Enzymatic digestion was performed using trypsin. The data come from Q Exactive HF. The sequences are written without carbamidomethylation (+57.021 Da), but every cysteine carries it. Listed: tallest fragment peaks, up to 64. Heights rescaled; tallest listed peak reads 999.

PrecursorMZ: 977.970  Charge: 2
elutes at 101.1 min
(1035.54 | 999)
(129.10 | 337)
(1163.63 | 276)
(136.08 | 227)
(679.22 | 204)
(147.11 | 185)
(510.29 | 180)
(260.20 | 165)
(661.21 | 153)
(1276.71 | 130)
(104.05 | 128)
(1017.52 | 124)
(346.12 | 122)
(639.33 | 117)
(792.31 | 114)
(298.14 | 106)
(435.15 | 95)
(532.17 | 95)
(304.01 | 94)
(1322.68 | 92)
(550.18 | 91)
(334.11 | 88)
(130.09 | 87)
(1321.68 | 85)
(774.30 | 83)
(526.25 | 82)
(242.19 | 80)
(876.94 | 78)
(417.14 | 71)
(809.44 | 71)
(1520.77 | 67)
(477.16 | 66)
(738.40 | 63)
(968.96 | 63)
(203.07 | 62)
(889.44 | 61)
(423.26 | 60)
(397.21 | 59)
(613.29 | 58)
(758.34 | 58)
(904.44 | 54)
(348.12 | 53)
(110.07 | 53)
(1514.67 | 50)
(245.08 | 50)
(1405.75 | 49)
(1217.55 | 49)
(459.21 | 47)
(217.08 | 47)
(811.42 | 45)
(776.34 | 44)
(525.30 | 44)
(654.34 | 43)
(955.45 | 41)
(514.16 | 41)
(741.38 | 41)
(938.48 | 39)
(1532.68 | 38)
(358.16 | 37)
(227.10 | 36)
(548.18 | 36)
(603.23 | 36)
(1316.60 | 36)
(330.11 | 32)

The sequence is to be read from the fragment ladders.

For precursor m/z 977.970 and charge 2+: neutral mass 1953.925 Da.

For the y series, read from the C-terminus and start from water plus a proton (19.018):
y1 147.11: +128.09 = K
y2 260.20: +113.09 = L/I
y3 423.26: +163.06 = Y
y4 510.29: +87.03 = S
y5 639.33: +129.04 = E
y6 738.40: +99.07 = V
y7 809.44: +71.04 = A
y8 938.48: +129.04 = E
y9 1035.54: +97.06 = P
y10 1163.63: +128.09 = K
y11 1276.71: +113.08 = L/I
y12 1405.75: +129.04 = E
y13 1520.77: +115.02 = D
What is left from the last y ion to MH+: 434.16 = a gap, left open

b ions, from the N-terminus, starting at a proton (1.007):
b2 203.07: +202.06 = maybe A + M, or D + S; order not shown
b3 334.11: +131.04 = M
b4 435.15: +101.04 = T
b5 550.18: +115.03 = D
b6 679.22: +129.04 = E
b7 792.31: +113.09 = L/I
b 1217.55: +425.24 = a gap, left open
b 1316.60: +99.05 = V
b 1532.68: +216.08 = maybe D + T, or E + S; order not shown
How far from the last b ion to MH+ minus water? 404.24 = a gap, left open

That gives {202.06}MTDELKPEAVESYLK; these steps do not settle the rest. Each L may be isoleucine.

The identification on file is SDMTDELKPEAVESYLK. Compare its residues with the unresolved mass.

202.06: SD, 202.059 by calculation
The peptide's calculated mass is 1953.924 Da.

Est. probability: 0.99
Assigned peaks: 104.05 is immonium M, 129.10 is y1-H2O, 130.09 is y1-NH3, 136.08 is immonium Y, 147.11 is y1, 203.07 is b2, 217.08 is internal-TD, 227.10 is internal-PE, 242.19 is y2-H2O, 245.08 is internal-DE, 260.20 is y2, 298.14 is internal-PEA, 330.11 is internal-DMT-H2O, 334.11 is b3, 346.12 is internal-TDE, 348.12 is internal-DMT, 358.16 is internal-DEL, 397.21 is internal-PEAV, 417.14 is b4-H2O, 423.26 is y3, 435.15 is b4, 477.16 is internal-MTDE, 510.29 is y4, 526.25 is internal-PEAVE, 532.17 is b5-H2O, 550.18 is b5, 613.29 is internal-PEAVES, 639.33 is y5, 661.21 is b6-H2O, 679.22 is b6, 738.40 is y6, 758.34 is b14-NH3^2, 774.30 is b7-H2O, 792.31 is b7, 809.44 is y7, 811.42 is y14^2, 876.94 is y15^2, 938.48 is y8, 968.96 is prec-H2O^2, 1017.52 is y9-H2O, 1035.54 is y9, 1163.63 is y10, 1217.55 is b11, 1276.71 is y11, 1316.60 is b12, 1405.75 is y12, 1514.67 is b14-H2O, 1520.77 is y13, 1532.68 is b14